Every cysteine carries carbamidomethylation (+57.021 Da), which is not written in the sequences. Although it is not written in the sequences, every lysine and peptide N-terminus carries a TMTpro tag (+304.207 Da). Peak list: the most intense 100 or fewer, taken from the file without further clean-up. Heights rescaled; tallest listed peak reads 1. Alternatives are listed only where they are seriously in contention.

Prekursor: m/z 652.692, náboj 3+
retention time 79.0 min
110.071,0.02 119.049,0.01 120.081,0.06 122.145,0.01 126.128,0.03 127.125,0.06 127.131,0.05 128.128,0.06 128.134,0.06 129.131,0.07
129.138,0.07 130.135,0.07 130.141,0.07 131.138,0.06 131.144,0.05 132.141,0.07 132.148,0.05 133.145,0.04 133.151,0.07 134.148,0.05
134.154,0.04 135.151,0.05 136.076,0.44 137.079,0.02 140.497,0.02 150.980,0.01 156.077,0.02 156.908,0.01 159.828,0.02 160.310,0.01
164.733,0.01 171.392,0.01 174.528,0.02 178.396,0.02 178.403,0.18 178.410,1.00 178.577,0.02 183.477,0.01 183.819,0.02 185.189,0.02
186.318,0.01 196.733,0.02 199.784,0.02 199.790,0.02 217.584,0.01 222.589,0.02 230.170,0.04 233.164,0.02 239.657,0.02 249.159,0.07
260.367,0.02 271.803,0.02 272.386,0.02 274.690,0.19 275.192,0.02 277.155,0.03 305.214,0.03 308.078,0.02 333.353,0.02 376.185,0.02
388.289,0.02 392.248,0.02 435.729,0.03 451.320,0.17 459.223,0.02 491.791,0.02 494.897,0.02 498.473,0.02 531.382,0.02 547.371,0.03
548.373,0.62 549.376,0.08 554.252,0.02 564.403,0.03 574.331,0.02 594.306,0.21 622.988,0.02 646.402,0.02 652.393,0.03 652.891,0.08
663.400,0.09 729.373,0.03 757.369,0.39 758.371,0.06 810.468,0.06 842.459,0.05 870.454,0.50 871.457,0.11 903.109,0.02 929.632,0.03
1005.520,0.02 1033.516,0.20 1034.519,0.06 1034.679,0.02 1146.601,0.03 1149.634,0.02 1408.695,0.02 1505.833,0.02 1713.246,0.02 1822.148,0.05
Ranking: {"SSDYIYLFDPK": "very high, 99%"}
Mods: only the fixed ones
Formula: C80[13C]14H140N14[15N]4O26
Calculated mass: 1955.0537 Da
Intensity explained: 67%
Backbone bonds with an ion: 9 of 10
Species: Homo sapiens
Observed mass: 1955.054 Da
Order taken from the database: S2-D3
Peak identities: immonium F 120.081, reporter 126.128, reporter 127.125, reporter 127.131, reporter 128.128, reporter 128.134, reporter 129.131, reporter 129.138, reporter 130.135, reporter 130.141, reporter 131.138, reporter 131.144, reporter 132.141, reporter 132.148, reporter 133.145, reporter 133.151, reporter 134.148, reporter 134.154, reporter 135.151, immonium Y 136.076, immonium Y+i 137.079, YI-28 internal 249.159, y2^2 274.690, y2^2+i 275.192, YI internal 277.155, whole tag 305.214, LFD internal 376.185, b1 392.248, y1 451.320, y2 548.373, y2+i 549.376, b3 594.306, y3 663.400, a4 729.373, b4 757.369, b4+i 758.371, y4 810.468, a5 842.459, b5 870.454, b5+i 871.457, a6 1005.520, b6 1033.516, b6+i 1034.519, b7 1146.601, b9 1408.695

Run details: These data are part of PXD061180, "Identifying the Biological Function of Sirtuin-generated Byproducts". The sample comes from Homo sapiens. Sample conditions: strain: HCT116; material: cell lysate; extract: soluble fraction after 48-58 °C heat gradient; multiplexed treatments: water control, O-acetyl-ADP-ribose, ADP-ribose, nicotinamide, NAD, AMP (1 mM each). Proteolytic enzyme: trypsin. MS/MS on Orbitrap Fusion Lumos, fragmentation by HCD.